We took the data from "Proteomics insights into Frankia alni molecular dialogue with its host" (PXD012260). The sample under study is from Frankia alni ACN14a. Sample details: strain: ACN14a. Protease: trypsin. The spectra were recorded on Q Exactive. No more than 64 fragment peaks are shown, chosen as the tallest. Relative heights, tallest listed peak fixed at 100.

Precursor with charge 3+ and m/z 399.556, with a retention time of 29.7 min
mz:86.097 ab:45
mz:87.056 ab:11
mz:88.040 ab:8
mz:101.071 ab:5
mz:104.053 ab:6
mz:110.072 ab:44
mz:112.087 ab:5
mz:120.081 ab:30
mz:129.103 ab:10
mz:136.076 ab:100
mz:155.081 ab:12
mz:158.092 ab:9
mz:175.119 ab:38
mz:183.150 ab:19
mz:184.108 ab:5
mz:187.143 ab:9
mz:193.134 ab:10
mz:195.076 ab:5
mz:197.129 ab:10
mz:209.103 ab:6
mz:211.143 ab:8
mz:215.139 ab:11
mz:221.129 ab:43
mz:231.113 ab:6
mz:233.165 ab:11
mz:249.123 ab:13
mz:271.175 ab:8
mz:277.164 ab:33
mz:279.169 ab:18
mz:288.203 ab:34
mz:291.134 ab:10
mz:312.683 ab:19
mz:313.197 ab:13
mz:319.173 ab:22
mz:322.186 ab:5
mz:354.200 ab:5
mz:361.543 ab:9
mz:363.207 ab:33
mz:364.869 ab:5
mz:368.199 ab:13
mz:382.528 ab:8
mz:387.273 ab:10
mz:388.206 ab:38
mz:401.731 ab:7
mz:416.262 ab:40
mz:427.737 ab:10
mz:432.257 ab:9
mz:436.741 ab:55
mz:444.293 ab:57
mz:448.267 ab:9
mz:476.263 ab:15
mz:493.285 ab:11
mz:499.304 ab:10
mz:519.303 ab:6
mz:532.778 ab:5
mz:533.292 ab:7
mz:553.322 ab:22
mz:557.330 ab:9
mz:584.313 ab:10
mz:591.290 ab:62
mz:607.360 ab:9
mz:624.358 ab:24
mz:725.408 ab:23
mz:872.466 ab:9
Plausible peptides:
1. NPLFTAHQIR (almost certain)
Calculated mass: 1195.6462 Da | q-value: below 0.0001 | Organism: Frankia alni | Residues the ladder does not order: none
What each peak is: 86.097: L/I immonium, 87.056: a1, 101.071: Q immonium, 110.072: H immonium, 112.087: R-NH3 immonium, 120.081: F immonium, 158.092: y1-NH3, 175.119: y1, 183.150: internal PL-CO, 184.108: a2, 195.076: b2-NH3, 209.103: internal AH, 211.143: internal PL, 221.129: internal FT-CO, 231.113: internal FT-H2O, 249.123: internal FT, 271.175: y2-NH3, 277.164: y4²⁺, 288.203: y2, 312.683: y5²⁺, 354.200: y6-H2O²⁺, 361.543: y9³⁺, 363.207: y6²⁺, 416.262: y3, 427.737: y7-H2O²⁺, 436.741: y7²⁺, 493.285: y8²⁺, 533.292: y9-NH3²⁺, 553.322: y4, 624.358: y5, 725.408: y6
Probable co-eluting peptide: RVGYDYGVIR [z=3] - 313.197: b3, 387.273: y3, 444.293: y4, 476.263: b4, 591.290: b5, 607.360: y5